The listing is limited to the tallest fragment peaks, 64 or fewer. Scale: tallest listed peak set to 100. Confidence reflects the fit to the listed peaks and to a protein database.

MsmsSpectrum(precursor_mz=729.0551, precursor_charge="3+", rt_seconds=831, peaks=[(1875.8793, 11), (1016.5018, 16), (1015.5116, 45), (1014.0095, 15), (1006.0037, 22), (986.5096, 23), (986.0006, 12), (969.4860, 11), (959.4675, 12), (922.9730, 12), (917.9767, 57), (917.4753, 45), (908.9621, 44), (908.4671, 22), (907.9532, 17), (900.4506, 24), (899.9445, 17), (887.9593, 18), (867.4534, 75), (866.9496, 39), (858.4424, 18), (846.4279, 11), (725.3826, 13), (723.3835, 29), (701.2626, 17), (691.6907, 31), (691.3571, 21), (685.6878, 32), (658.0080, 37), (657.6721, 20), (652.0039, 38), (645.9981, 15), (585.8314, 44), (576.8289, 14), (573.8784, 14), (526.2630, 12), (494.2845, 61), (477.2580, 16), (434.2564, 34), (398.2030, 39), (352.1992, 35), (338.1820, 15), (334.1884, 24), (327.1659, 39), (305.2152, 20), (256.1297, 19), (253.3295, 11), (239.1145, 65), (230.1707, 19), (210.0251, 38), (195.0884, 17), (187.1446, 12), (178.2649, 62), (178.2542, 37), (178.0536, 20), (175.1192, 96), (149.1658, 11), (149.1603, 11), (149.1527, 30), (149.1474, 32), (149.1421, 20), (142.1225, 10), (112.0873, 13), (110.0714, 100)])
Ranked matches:
* ITHTGQVYDEK[TMTpro]DYRR | 90%
Calculated monoisotopic mass: 2184.1248 Da | Mass error: +8.5 ppm | Matched intensity: 53% | Cleavages seen: 8 of 14 | Taxon: Mus musculus | Precursor neutral mass: 2184.143 Da | Order taken from the database: G5-Y8, E10-D12, Y13-R14
Interpreted peaks:
ion	m/z
H immonium	110.0714
R-NH3 immonium	112.0873
y1	175.1192
a2	187.1446
cleaved tag	305.2152
b3-H2O	334.1884
b3	352.1992
y3-NH3	477.2580
y3	494.2845
y6-H2O++	576.8289
y6++	585.8314
y13+++	657.6721
y13+++ isotope	658.0080
y14+++	691.3571
y14+++ isotope	691.6907
p-NH3+++	723.3835
b12++	846.4279
y11-NH3++	858.4424
y11++	866.9496
y11++ isotope	867.4534
b8	900.4506
y12-H2O++	908.4671
y12-NH3++	908.9621
y12++	917.4753
y12++ isotope	917.9767
y13++	986.0006
y13++ isotope	986.5096
b14++	1006.0037

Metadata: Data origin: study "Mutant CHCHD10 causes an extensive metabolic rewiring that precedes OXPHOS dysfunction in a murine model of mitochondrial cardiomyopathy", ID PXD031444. The sample was obtained from Mus musculus. Recorded for this sample: material: heart. Digest: trypsin. Instrument = Orbitrap Fusion Lumos; fragmentation = HCD.